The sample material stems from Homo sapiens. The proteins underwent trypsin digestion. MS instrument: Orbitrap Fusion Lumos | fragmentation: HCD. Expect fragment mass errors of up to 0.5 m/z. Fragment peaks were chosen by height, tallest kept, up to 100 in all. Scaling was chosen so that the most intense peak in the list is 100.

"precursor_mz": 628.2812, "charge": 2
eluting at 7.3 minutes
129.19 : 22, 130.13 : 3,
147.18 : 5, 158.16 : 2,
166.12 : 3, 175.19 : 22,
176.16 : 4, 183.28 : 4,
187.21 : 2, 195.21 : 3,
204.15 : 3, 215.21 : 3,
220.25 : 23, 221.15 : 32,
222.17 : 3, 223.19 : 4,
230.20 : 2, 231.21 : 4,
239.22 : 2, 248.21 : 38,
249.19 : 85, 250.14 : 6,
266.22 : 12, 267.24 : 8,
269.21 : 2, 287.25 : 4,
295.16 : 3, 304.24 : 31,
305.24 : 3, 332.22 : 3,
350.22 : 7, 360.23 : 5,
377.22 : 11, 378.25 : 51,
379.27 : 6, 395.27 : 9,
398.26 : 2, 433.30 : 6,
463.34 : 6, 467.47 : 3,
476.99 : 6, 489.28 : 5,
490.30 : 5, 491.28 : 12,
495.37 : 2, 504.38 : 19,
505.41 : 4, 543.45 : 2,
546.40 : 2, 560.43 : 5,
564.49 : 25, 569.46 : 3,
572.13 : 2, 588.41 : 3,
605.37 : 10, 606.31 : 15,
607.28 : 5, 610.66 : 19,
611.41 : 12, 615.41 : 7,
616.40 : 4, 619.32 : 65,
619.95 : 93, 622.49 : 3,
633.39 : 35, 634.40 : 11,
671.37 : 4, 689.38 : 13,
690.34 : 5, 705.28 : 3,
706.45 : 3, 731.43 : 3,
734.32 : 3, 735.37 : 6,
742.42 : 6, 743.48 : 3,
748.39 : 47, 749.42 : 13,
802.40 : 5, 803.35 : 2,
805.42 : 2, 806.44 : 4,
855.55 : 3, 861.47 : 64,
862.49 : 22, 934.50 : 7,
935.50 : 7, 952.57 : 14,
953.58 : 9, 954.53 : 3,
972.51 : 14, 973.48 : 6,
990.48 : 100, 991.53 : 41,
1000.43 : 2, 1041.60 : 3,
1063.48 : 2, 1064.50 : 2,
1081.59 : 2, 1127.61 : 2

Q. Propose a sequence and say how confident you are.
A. QHELDEAEER
ID confidence: 0.99

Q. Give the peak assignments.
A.
y1-NH3+: 158.16
y1+: 175.19
b2-H2O+: 248.21
b2-NH3+: 249.19
b2+: 266.22
y2-NH3+: 287.25
y2+: 304.24
b3-H2O+: 377.22
b3-NH3+: 378.25
b3-NH3+ 13C: 379.27
b3+: 395.27
y3+: 433.30
b4-NH3+: 491.28
y4+: 504.38
y4+ 13C: 505.41
y9++: 564.49
b5-H2O+: 605.37
b5-NH3+: 606.31
b5-NH3+ 13C: 607.28
y5-H2O+: 615.41
precursor-H2O++: 619.32
y5+: 633.39
y5+ 13C: 634.40
y6-NH3+: 731.43
b6-H2O+: 734.32
b6-NH3+: 735.37
y6+: 748.39
y6+ 13C: 749.42
b7-H2O+: 805.42
b7-NH3+: 806.44
y7+: 861.47
y7+ 13C: 862.49
b8-H2O+: 934.50
b8+: 952.57
b8+ 13C: 953.58
y8-H2O+: 972.51
y8+: 990.48
y8+ 13C: 991.53
b9-H2O+: 1063.48
b9-NH3+: 1064.50
b9+: 1081.59
y9+: 1127.61

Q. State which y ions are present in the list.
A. y1, y2, y3, y4, y5, y6, y7, y8 and y9.